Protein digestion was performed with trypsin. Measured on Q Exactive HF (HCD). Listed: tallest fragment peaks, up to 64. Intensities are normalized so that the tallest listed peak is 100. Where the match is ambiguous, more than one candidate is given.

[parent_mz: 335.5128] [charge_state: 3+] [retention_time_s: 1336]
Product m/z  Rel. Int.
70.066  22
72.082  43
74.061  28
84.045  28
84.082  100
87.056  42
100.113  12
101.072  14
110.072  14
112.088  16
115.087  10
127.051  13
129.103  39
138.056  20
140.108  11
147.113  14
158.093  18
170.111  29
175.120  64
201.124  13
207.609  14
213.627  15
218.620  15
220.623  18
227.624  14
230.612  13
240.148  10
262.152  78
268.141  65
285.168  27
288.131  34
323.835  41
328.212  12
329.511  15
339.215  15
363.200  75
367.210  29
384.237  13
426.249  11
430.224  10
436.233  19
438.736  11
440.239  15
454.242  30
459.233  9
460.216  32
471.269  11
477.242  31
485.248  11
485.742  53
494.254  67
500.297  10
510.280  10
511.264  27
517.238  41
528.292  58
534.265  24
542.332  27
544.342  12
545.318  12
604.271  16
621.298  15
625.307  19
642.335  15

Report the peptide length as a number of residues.
A total of 9 residues.

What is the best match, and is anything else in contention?
QRVSGNTSR
Certainty: firm
Also possible: nothing close

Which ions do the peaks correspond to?
imm. V = 72.08, imm. T = 74.06, imm. Q-NH3 = 84.05, imm. N = 87.06, a1 = 101.07, imm. R-NH3 = 112.09, y1-NH3 = 158.09, y1 = 175.12, b4-NH3²⁺ = 227.62, y4-NH3²⁺ = 230.61, y2 = 262.15, b2-NH3 = 268.14, b2 = 285.17, p-H2O³⁺ = 329.51, y3 = 363.20, b3-NH3 = 367.21, b3 = 384.24, y8-NH3²⁺ = 430.22, y8²⁺ = 438.74, b4-NH3 = 454.24, y4-H2O = 459.23, y4-NH3 = 460.22, b4 = 471.27, y4 = 477.24, a5 = 500.30, b5-H2O = 510.28, b5-NH3 = 511.26, y5-NH3 = 517.24, b5 = 528.29, y5 = 534.27, y6-NH3 = 604.27, y6 = 621.30, b6-NH3 = 625.31, b6 = 642.34

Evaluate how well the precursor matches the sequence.
Calc. m/z 335.5126, error +0.7 ppm.

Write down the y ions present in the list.
y1, y2, y3, y4, y5, y6 and y8.